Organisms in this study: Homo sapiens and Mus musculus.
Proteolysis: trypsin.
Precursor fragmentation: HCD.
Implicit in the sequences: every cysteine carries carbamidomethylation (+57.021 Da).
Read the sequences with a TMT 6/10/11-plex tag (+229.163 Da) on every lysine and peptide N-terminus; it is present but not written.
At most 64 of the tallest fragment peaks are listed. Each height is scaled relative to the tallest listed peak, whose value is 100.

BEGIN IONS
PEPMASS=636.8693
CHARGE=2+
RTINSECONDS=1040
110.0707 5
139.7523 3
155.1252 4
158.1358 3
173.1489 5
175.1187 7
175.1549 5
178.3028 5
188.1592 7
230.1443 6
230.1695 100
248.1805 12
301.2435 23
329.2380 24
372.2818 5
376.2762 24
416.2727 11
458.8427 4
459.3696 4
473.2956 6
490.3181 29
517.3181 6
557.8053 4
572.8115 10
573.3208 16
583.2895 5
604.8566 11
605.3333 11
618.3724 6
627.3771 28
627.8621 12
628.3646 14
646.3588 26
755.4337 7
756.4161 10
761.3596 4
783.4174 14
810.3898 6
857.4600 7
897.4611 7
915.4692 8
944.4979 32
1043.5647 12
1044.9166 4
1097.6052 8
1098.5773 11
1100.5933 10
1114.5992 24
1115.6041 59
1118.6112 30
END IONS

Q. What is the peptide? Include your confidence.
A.
1) VSTEHNK | 0.99

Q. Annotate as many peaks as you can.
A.
230.1695: whole tag
944.4979: y6+
490.3181: y2+
627.3771: y3+
646.3588: b4+
329.2380: b1+
376.2762: y1+
301.2435: a1+
783.4174: b5+
628.3646: precursor-H2O++ 13C
627.8621: precursor-H2O++
416.2727: b2+
756.4161: y4+
897.4611: b6+
857.4600: y5+
517.3181: b3+
473.2956: y2-NH3+
110.0707: imm(H)

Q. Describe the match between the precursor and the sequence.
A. The calculated m/z comes out at 636.8692, for an error of +0.1 ppm.

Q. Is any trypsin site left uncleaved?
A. None.

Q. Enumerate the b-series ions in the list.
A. b1, b2, b3, b4, b5 and b6.